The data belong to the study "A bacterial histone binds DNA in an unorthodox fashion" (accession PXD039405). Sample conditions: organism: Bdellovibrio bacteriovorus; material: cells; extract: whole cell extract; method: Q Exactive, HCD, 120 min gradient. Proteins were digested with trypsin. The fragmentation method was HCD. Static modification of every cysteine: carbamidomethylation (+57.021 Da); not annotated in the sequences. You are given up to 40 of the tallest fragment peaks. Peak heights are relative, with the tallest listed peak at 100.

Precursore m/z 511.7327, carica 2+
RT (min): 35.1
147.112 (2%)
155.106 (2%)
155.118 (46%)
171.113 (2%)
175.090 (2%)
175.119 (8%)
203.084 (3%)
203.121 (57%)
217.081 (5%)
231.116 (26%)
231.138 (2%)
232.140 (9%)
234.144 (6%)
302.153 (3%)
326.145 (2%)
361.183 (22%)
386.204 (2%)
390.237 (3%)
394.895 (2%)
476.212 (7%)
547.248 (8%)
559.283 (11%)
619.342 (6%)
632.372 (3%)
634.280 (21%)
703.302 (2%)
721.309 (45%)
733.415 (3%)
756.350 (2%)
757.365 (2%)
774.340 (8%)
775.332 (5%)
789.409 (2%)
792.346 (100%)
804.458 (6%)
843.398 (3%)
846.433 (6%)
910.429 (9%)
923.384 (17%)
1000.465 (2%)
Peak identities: 175.119 is y1; 232.140 is y2; 361.183 is y3; 634.280 is y6; 721.309 is y7; 792.346 is y8; 923.384 is y9; 231.116 is b2; 302.153 is b3; 476.212 is b5; 547.248 is b6; 703.302 is y7-H2O; 774.340 is y8-H2O; 203.121 is a2; 175.090 is int. MA-CO; 203.084 is int. MA
Potential peptides: {"VMASSADEGR": "99%"}
PTMs: none
Elemental formula: C39H67N13O17S
Precursor error: +1.0 ppm
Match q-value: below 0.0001
From protein: Adventurous gliding motility protein U (agmU, Q6MMZ1)